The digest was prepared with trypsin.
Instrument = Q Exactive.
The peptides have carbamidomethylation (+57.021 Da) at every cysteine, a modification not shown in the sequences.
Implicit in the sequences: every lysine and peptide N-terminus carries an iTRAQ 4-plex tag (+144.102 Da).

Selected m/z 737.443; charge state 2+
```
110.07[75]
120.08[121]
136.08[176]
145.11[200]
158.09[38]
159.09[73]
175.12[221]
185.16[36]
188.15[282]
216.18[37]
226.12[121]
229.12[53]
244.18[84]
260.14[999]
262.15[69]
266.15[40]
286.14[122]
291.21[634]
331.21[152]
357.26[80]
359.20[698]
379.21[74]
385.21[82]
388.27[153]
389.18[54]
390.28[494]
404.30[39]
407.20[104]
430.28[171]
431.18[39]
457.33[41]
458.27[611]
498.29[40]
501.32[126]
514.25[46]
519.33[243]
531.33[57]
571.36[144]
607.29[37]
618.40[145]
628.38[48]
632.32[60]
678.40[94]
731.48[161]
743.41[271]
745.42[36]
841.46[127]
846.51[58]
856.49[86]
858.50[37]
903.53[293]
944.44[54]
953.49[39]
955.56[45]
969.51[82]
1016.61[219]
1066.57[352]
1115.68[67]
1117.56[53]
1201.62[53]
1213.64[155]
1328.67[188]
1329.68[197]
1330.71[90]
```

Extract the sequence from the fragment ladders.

The precursor appears at m/z 737.443 with charge 2+; its neutral mass is 1472.871 Da.

Here is the y series, read from the C-terminus and starting from water plus a proton (19.018):
y1 291.21: +272.19 = K(+144.10)
y2 390.28: +99.07 = V
y3 519.33: +129.05 = E
y4 618.40: +99.07 = V
y5 731.48: +113.08 = L/I
y6 846.51: +115.03 = D
y7 903.53: +57.02 = G
y8 1016.61: +113.08 = L/I
y9 1115.68: +99.07 = V
Between the last y ion and the whole peptide (MH+): 358.20 = a mass that would fit D + V, after taking off the terminal +144.10

b-ion ladder, read starting at the N-terminus, from a single proton (1.007):
b1 260.14: +259.13 = D with the terminal +144.10
b2 359.20: +99.06 = V
b3 458.27: +99.07 = V
b4 571.36: +113.09 = L/I
b5 628.38: +57.02 = G
b6 743.41: +115.03 = D
b7 856.49: +113.08 = L/I
b8 955.56: +99.07 = V
Beyond the last b ion, up to the whole peptide (MH+, less water): 500.31 = a gap of unknown composition

The matched peptide is DVVLGDLVEVK, calculated mass 1472.869 Da. Note that the steps do not separate L from I.

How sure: 99%
What each peak is:
  291.21 y1 +K
  390.28 y2 +V
  519.33 y3 +E
  618.40 y4 +V
  731.48 y5 +L
  846.51 y6 +D
  903.53 y7 +G
  1016.61 y8 +L
  1115.68 y9 +V
  260.14 b1 +D
  359.20 b2 +V
  458.27 b3 +V
  571.36 b4 +L
  628.38 b5 +G
  743.41 b6 +D
  856.49 b7 +L
  955.56 b8 +V
  501.32 y3-H2O
  331.21 a2
  430.28 a3
  229.12 DL internal
  286.14 LGD internal
  385.21 VLGD internal
  145.11 whole tag